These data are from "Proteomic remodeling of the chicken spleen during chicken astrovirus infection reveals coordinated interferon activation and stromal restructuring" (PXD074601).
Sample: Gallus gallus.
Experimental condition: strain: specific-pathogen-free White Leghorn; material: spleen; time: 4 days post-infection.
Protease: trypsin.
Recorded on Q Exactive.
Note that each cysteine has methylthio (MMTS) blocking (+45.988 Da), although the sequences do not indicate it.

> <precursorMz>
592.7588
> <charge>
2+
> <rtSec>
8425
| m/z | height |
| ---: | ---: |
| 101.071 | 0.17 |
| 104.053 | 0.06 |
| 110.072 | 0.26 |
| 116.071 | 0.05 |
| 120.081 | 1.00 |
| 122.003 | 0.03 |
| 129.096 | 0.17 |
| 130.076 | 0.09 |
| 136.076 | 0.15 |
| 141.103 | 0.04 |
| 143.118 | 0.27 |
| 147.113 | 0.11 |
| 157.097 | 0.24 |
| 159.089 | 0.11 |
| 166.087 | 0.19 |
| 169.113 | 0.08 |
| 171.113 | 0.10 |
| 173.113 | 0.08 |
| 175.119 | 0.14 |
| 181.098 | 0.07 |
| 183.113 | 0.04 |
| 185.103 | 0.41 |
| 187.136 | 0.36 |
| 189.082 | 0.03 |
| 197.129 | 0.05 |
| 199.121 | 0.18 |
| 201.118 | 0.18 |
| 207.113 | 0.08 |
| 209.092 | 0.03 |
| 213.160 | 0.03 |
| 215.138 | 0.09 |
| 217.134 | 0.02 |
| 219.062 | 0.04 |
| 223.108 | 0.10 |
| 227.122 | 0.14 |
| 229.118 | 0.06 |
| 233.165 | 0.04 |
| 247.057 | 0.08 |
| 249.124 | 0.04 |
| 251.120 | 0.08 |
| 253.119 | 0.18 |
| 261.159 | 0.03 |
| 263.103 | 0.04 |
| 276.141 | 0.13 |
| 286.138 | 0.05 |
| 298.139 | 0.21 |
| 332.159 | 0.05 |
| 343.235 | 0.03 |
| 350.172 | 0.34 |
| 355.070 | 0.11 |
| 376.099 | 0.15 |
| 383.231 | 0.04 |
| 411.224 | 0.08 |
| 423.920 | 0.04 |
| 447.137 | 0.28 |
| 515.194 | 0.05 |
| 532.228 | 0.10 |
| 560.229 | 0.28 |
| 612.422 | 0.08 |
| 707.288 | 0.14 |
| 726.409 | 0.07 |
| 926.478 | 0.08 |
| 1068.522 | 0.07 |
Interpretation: CPEALFQPSF
Chance of being right: 50%
Alternatives: CPEAIFQPSF [50%]
These differ only by I and L, which have the same mass.
Precursor neutral mass: 1183.503 Da
Labelled peaks (best match): 166.09 y1 | 253.12 y2 | 350.17 y3 | 247.06 b2 | 376.10 b3 | 447.14 b4 | 707.29 b6 | 332.16 y3-H2O | 219.06 a2 | 298.14 internal PEA | 411.22 internal PEAL | 101.07 Q immonium | 120.08 F immonium